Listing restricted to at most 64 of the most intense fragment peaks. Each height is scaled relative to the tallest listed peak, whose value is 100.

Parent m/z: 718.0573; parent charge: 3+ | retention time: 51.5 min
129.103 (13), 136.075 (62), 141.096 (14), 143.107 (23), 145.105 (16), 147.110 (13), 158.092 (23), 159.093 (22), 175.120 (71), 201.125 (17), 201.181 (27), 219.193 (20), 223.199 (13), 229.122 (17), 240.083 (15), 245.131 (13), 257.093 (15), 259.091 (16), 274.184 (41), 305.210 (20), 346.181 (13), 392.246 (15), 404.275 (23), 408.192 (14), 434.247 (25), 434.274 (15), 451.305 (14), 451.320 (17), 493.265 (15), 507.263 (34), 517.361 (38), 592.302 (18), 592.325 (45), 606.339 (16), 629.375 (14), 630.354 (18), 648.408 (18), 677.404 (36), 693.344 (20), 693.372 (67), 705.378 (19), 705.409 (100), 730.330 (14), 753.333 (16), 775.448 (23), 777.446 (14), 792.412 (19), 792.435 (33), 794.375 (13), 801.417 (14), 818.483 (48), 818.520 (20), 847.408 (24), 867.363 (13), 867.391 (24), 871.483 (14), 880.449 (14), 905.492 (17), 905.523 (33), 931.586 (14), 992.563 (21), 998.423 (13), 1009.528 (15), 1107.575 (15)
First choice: [iTRAQ8plex]-VLMEQLTSVSEELDVR
Est. probability: 90%
Theoretical neutral mass: 2151.1400 Da
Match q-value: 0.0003
From protein: Myosin VA (MYO5A, A0ABI7XB89)
Location: 1247-1262
Peaks accounted for:
y1-17: 158.092
y1: 175.120
y2: 274.184
whole tag: 305.210
b1: 404.275
b2: 517.361
b3: 648.408
b4: 777.446
y7: 847.408
b5: 905.492

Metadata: The biological material was derived from Felis catus. Sample conditions: time: 7 days post-infection. The sample was digested using trypsin. MS instrument: TripleTOF 5600.